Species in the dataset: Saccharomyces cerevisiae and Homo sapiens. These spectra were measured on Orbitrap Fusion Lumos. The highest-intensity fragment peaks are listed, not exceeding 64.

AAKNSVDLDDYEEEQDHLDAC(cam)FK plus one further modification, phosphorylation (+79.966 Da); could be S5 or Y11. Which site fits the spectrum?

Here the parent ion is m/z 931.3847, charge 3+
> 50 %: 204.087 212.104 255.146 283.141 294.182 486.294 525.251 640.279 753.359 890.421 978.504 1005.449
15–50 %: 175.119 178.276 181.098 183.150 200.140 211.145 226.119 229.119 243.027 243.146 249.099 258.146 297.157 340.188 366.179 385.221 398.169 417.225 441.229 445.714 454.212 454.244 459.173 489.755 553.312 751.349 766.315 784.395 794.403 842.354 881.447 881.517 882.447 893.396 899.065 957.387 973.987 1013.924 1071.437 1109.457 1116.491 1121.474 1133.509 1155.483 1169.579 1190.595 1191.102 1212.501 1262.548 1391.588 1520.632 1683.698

Putting the modification on S5 matches y13 2+ at 842.354, y16 2+ at 1013.924 and y17 2+ at 1071.437; putting it on Y11 does not. Position of the modification: S5. Written out: AAKNS(ph)VDLDDYEEEQDHLDAC(cam)FK.

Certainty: 0.99
Identified fragments: {"int(AK)": 200.140, "int(DL)": 229.119, "int(KN)": 243.146, "y2": 294.182, "int(DHL)": 366.179, "b4": 385.221, "y7 2+": 445.714, "y3": 454.212, "b5-H3PO4": 454.244, "int(DLDD)": 459.173, "y4": 525.251, "b6-H3PO4": 553.312, "y5": 640.279, "y6": 753.359, "b7": 766.315, "y13 2+": 842.354, "y7": 890.421, "y15 2+": 957.387, "y8": 1005.449, "y16 2+": 1013.924, "y17 2+": 1071.437, "b10": 1109.457, "y9-NH3": 1116.491, "y9": 1133.509, "y19-H3PO4 2+": 1155.483, "y20-H3PO4 2+": 1212.501, "y10": 1262.548, "y11": 1391.588, "y12": 1520.632, "y13": 1683.698}